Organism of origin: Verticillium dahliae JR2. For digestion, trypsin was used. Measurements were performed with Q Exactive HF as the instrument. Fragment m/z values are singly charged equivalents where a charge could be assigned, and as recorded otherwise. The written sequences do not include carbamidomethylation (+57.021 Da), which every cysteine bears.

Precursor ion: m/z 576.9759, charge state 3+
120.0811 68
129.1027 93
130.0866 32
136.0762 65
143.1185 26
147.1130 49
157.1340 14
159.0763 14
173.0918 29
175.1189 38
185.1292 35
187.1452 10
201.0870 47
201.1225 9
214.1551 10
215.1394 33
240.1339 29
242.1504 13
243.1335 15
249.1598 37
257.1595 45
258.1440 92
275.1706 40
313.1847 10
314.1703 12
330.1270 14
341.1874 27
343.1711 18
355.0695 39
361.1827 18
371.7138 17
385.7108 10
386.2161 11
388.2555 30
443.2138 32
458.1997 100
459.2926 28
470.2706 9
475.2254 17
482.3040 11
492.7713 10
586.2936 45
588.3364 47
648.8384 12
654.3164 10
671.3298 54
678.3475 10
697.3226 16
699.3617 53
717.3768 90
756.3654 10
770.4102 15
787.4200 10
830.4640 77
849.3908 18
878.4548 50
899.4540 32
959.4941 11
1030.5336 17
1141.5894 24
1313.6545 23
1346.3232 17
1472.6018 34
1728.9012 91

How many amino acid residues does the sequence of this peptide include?
Length: 15 residues.

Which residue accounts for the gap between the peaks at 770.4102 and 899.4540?
Gap: 129.0438 | Match: glutamate (E) | Residue mass: 129.0426

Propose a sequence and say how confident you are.
DARN(deam)KLAELEEALQK - secure

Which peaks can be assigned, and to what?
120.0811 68 ?
129.1027 93 y1-H2O
130.0866 32 y1-NH3
136.0762 65 ?
143.1185 26 ?
147.1130 49 y1
157.1340 14 LA-CO internal
159.0763 14 a2
173.0918 29 AE-CO internal
175.1189 38 ?
185.1292 35 LA internal
187.1452 10 ?
201.0870 47 AE internal
201.1225 9 ?
214.1551 10 LQ-CO internal
215.1394 33 EL-CO internal
240.1339 29 ?
242.1504 13 LQ internal
243.1335 15 EL internal
249.1598 37 ?
257.1595 45 y2-H2O
258.1440 92 y2-NH3
275.1706 40 y2
313.1847 10 ALQ internal
314.1703 12 LAE internal
330.1270 14 EEA internal
341.1874 27 b6-H2O++
343.1711 18 b3
355.0695 39 ?
361.1827 18 ?
371.7138 17 ?
385.7108 10 b7++
386.2161 11 ?
388.2555 30 y3
443.2138 32 AELE internal
458.1997 100 b4
459.2926 28 y4
470.2706 9 ?
475.2254 17 ?
482.3040 11 ?
492.7713 10 ?
586.2936 45 b5
588.3364 47 y5
648.8384 12 ?
654.3164 10 ?
671.3298 54 b12++
678.3475 10 ?
697.3226 16 ?
699.3617 53 y6-H2O
717.3768 90 y6
756.3654 10 ?
770.4102 15 b7
787.4200 10 ?
830.4640 77 y7
849.3908 18 ?
878.4548 50 ?
899.4540 32 b8
959.4941 11 y8
1030.5336 17 y9
1141.5894 24 b10
1313.6545 23 ?
1346.3232 17 ?
1472.6018 34 ?
1728.9012 91 precursor

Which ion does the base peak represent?
Ion: b4. m/z: 458.1997. Corresponds to the first 4 residues (DARN), charge 1+.

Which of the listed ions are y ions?
y1, y2, y3, y4, y5, y6, y7, y8 and y9.